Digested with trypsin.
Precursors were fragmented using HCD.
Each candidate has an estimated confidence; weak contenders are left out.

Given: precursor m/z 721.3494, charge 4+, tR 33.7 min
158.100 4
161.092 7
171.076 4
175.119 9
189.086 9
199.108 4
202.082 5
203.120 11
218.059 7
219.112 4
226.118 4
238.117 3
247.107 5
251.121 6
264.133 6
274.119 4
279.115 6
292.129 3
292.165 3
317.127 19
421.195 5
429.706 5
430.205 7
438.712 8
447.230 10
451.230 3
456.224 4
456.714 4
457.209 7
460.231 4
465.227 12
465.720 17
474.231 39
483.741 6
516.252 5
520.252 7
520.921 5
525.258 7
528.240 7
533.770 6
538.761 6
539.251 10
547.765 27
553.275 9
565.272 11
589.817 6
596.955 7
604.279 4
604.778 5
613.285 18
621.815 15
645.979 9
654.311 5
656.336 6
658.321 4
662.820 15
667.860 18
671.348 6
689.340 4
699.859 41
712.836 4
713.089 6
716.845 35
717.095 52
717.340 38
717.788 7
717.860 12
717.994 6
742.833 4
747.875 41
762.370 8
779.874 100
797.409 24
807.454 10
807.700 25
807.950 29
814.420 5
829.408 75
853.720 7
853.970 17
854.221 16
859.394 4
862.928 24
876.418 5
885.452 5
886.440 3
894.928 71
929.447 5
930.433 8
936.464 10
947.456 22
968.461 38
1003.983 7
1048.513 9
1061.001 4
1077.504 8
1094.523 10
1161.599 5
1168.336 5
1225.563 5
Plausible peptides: {"QYKPSASNAFMVC(cam)GVLYATRTM(ox)NTR": 0.99}
PTMs: carbamidomethylation on C13 and oxidation on M22
Chemical formula: C123H196N36O38S3
Intensity explained: 77%
Backbone bonds with an ion: 13 of 24
Measured neutral mass: 2881.368 Da
What each peak is: y1 175.119, SN internal 202.082, C(cam)G internal 218.059, AF internal 219.112, FM-CO internal 251.121, a2 264.133, b2-H2O 274.119, FM internal 279.115, b2 292.129, YK internal 292.165, VC(cam)G internal 317.127, b8-H2O++ 429.706, b8++ 438.712, b9-H2O++ 465.227, b9-NH3++ 465.720, b9++ 474.231, y8++ 483.741, y13+++ 520.252, PSASNA internal 528.240, b10-H2O++ 538.761, b10-NH3++ 539.251, b10++ 547.765, y14+++ 553.275, y9++ 565.272, y10-CH4SO++ 589.817, y15+++ 596.955, b11-H2O++ 604.279, b11-NH3++ 604.778, b11++ 613.285, y10++ 621.815, y16+++ 645.979, b12-NH3++ 654.311, b6-NH3 658.321, b12++ 662.820, y12-CH4SO++ 667.860, y11++ 671.348, y12++ 699.859, p-H2O++++ 716.845, p-NH3++++ 717.095, p-NH3++++ isotope 717.340, b13++ 742.833, y13-CH4SO++ 747.875, b7 762.370, y13++ 779.874, y14-CH4SO++ 797.409, y14++ 829.408, b8-NH3 859.394, y15-CH4SO++ 862.928, b8 876.418, y15++ 894.928, b9-H2O 929.447, b9-NH3 930.433, y16-CH4SO++ 936.464, b9 947.456, y16++ 968.461, y17++ 1003.983, y18++ 1061.001, b10-NH3 1077.504, b10 1094.523, b11 1225.563